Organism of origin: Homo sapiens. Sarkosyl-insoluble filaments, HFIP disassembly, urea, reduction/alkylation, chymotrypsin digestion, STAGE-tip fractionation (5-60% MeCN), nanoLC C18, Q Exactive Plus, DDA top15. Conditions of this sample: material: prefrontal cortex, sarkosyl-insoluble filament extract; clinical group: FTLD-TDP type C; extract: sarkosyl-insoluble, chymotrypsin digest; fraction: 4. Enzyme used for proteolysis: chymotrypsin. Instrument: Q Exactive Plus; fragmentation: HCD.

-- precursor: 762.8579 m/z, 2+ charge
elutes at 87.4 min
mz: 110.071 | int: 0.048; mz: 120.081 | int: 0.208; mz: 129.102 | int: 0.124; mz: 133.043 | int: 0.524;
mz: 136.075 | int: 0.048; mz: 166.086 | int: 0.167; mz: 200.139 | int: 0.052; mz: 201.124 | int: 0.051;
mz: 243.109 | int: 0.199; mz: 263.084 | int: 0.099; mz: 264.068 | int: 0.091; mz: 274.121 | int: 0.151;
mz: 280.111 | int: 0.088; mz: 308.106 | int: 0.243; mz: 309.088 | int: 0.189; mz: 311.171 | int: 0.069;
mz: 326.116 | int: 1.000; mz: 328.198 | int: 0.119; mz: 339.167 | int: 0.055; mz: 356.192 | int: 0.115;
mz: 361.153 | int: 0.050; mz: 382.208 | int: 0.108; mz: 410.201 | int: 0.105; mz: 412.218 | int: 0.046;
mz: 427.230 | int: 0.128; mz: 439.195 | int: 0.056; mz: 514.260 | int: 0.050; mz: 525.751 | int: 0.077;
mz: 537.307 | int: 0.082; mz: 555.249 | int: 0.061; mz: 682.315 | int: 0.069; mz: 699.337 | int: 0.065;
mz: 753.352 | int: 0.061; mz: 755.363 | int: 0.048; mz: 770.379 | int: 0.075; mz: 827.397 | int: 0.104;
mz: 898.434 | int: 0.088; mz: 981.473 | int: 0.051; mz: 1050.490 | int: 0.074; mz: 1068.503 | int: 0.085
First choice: AGNLASGGAAGATSLC(cam)F, probability 0.99
Modified residues: carbamidomethylation on C16
Molecular formula: C63H101N19O23S
Theoretical neutral mass: 1523.7038 Da
Error: -1.7 ppm
Share of listed intensity explained: 75%
Cleavages seen: 11 of 16
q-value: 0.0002
Peak assignments: 120.08 is imm(F); 133.04 is imm(C(cam)); 166.09 is y1; 201.12 is internal SL; 243.11 is b3; 274.12 is internal LC(cam); 308.11 is y2-H2O; 326.12 is y2; 328.20 is a4; 339.17 is b4-NH3; 356.19 is b4; 361.15 is internal SLC(cam); 410.20 is b5-NH3; 427.23 is b5; 439.20 is y3; 514.26 is b6; 682.32 is b9-NH3; 699.34 is b9; 753.35 is b10-NH3; 770.38 is b10; 827.40 is b11; 898.43 is b12; 981.47 is b13-H2O; 1068.50 is b14-H2O